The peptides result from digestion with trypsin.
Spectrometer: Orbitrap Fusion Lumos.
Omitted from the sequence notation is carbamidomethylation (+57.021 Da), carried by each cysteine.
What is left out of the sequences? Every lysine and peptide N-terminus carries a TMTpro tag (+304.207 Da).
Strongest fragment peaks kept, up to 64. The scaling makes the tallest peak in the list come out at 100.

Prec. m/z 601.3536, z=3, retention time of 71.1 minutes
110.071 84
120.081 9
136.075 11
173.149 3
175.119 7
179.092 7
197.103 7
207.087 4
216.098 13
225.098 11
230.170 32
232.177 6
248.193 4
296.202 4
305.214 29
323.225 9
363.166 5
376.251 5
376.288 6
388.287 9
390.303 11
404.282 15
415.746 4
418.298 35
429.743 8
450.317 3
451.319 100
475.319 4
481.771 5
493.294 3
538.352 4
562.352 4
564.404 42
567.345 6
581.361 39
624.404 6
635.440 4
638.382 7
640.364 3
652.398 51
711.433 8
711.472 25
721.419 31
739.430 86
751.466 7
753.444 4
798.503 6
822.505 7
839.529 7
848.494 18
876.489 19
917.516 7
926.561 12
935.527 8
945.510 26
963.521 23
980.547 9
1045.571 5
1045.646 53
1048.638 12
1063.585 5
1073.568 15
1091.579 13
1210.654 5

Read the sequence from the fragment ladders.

Precursor m/z 601.3536, charge 3+, neutral mass 1801.039 Da.

Start at 19.018 (water plus a proton) and follow the y series from the C-terminus:
y1 451.319: +432.301 = K(+304.21)
y2 564.404: +113.085 = L/I
y3 711.472: +147.068 = F
y4 839.529: +128.057 = Q
y5 926.561: +87.032 = S
MH+ exceeds the last y ion by 875.49, corresponding to a gap (residues unknown)

b-ion ladder, read starting at the N-terminus, from a single proton (1.007):
b1 418.298: +417.291 = L/I with the terminal +304.21
b2 581.361: +163.063 = Y
b3 652.398: +71.037 = A
b4 739.430: +87.032 = S
b5 876.489: +137.059 = H
b6 963.521: +87.032 = S
b7 1091.579: +128.058 = Q
Going from the last b ion to the whole peptide (MH+ minus water): 692.46 = a gap (residues unknown)

The peptide assignment is LYASHSQFIK, for which the calculated mass is 1801.038 Da. The masses do not tell L from I, so that choice is not read from the ladders.

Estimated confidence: 0.99
Identified fragments:
451.32,y1+
739.43,b4+
110.07,immonium H
652.40,b3+
564.40,y2+
581.36,b2+
418.30,b1+
721.42,b4-H2O+
305.21,intact tag
945.51,b6-H2O+
711.47,y3+
963.52,b6+
876.49,b5+
848.49,a5+
1073.57,b7-H2O+
1091.58,b7+
216.10,internal SQ
926.56,y5+
225.10,internal SH
390.30,a1+
136.08,immonium Y
120.08,immonium F
429.74,b5-H2O++
711.43,a4+
935.53,a6+
822.51,y4-NH3+
839.53,y4+
197.10,internal SH-CO
624.40,a3+
1063.59,a7+
363.17,internal SQF
207.09,internal SH-H2O